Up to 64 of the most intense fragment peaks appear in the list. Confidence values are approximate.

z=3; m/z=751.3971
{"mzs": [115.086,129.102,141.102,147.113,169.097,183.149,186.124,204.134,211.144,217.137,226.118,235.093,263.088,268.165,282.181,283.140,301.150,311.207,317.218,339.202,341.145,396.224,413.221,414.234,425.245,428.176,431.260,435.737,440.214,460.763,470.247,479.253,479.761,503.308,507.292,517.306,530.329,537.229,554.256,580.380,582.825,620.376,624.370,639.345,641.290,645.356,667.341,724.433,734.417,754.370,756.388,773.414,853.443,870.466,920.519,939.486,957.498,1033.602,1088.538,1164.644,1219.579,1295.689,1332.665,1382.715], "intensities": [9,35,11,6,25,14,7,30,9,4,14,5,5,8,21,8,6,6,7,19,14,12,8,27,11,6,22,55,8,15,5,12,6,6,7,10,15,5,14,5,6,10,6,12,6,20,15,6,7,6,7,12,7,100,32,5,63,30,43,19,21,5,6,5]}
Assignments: y_1 at 147.113 | y_2 at 204.134 | y_3 at 317.218 | y_4 at 431.260 | y_5 at 530.329 | y_6 at 645.356 | y_7 at 773.414 | y_8 at 870.466 | y_8 2+ at 435.737 | y_9 at 957.498 | y_9 2+ at 479.253 | y_10 at 1088.538 | y_11 at 1219.579 | y_12 at 1332.665 | b_3 at 301.150 | b_4 at 414.234 | b_6 at 624.370 | b_9 2+ at 425.245 | b_10 at 920.519 | b_10 2+ at 460.763 | b_11 at 1033.602 | b_11 2+ at 517.306 | b_12 at 1164.644 | b_12 2+ at 582.825 | b_13 at 1295.689 | b_14 at 1382.715 | y_1-H2O at 129.102 | y_2-H2O at 186.124 | y_7-NH3 at 756.388 | y_8-NH3 at 853.443 | y_9-H2O at 939.486 | y_9-H2O 2+ at 470.247 | b_3-H2O at 283.140 | b_4-H2O at 396.224 | b_8-H2O at 734.417 | b_13-H2O 2+ at 639.345 | int AP-CO at 141.102 | int AP at 169.097 | int LP-CO at 183.149 | int LP at 211.144 | int PQ at 226.118 | int MM-CO at 235.093 | int MM at 263.088 | int PLG at 268.165 | int PAL at 282.181 | int PLGA at 339.202 | int PQD at 341.145 | int PALM at 413.221 | int SPQD at 428.176 | int PQDV at 440.214 | int PLGAPA at 507.292 | int PQDVN at 554.256 | int PQDVNI at 667.341
Call: GDKLPLGAPALMMSPQDVNIGK - 99%
Chemical formula: C98H166N26O30S2 | Mass error: -0.4 ppm | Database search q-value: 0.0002 | Organism: Brassica napus | Neutral mass: 2251.169 Da | Order not fixed by the main ion series: G1-K3, P5-L6, G7-P9

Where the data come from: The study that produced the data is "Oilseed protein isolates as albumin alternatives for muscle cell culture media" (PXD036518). Recorded for this sample: organism: Brassica napus; material: rapeseed protein isolate; extract: alkaline extraction, acid precipitation, soluble at pH 7.2, ultrafiltration 3 kDa. Digestion: trypsin. Precursors were fragmented using HCD; instrument: Orbitrap Exploris 480.